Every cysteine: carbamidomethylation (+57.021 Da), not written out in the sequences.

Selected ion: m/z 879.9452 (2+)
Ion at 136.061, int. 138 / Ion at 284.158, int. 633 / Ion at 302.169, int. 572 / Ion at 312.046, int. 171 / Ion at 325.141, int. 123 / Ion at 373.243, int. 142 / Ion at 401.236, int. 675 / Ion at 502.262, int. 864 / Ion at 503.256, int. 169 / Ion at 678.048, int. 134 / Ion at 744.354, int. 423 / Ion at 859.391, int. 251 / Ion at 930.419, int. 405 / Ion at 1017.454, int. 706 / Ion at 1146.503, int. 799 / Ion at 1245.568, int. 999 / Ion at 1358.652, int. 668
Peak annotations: 502.262 y4; 744.354 y6; 859.391 y7; 930.419 y8; 1017.454 y9; 1146.503 y10; 1245.568 y11; 1358.652 y12; 302.169 b3; 401.236 b4; 284.158 b3-H2O; 373.243 a4
Candidate: TSLVIVESADNQPETR
Match probability: 99%
Mods: none
Molecular formula: C73H123N21O29
Calculated monoisotopic mass: 1757.8796 Da
Error: -2.1 ppm
Intensity explained: 91%
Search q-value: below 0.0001
Observed mass: 1757.876 Da
Residues whose order the peaks leave open: T1-L3, N11-Q12, P13-R16

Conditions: The study's record names Macaca mulatta and Rattus norvegicus. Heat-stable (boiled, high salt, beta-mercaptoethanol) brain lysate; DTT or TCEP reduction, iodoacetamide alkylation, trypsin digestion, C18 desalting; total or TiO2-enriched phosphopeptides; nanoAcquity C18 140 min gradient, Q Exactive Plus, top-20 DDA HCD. Sample details: material: dorsolateral prefrontal cortex; time: 7 years of age; age group: young; extract: heat-stable fraction, total lysate (unenriched). Protease: trypsin.